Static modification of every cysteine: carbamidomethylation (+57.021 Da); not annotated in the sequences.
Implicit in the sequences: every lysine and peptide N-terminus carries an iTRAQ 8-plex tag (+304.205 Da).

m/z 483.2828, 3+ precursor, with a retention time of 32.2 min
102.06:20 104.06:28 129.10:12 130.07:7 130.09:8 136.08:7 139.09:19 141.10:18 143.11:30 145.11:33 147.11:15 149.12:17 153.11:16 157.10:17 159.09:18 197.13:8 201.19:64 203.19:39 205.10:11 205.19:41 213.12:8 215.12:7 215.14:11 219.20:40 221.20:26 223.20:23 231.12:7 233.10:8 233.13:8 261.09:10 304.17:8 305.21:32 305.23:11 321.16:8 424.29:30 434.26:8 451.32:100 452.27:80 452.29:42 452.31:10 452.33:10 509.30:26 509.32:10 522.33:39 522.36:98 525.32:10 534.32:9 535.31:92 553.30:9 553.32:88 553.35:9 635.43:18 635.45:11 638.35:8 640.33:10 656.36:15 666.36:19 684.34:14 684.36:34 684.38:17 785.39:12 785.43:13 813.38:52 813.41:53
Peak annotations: y1 at 451.32, y2 at 522.36, b2-H2O at 535.31, b2 at 553.32, b1 at 452.27, b4 at 813.41, b3 at 684.36, cleaved tag at 305.21, a1 at 424.29, b3-H2O at 666.36, y3 at 635.43, a3 at 656.36, a2 at 525.32
Leading candidate: FTMELAK [secure, 99%]
PTMs: only the fixed ones | Molecular formula: C52[13C]14H110N14[15N]2O17S | Theoretical neutral mass: 1446.8366 Da | Error: -6.9 ppm | Bonds covered: 6 of 6 | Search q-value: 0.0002 | Protein match: Glutamate dehydrogenase 1, mitochondrial (GLUD1, A0ABI7WMV6) | Residues: 212-218 | Precursor neutral mass: 1446.827 Da

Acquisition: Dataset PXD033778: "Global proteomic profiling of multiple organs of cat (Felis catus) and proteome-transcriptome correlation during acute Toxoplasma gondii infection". The analysed material came from Felis catus. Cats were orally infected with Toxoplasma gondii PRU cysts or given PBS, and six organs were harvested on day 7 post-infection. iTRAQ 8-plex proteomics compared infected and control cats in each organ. Tissue lysed in urea/thiourea, trypsin digestion, 8-plex iTRAQ labelling, SCX into 20 fractions, nanoLC on C18, TripleTOF 5600 data-dependent acquisition. Sample details: time: 7 days post-infection. The protease here was trypsin. Tandem mass spectra were obtained on TripleTOF 5600.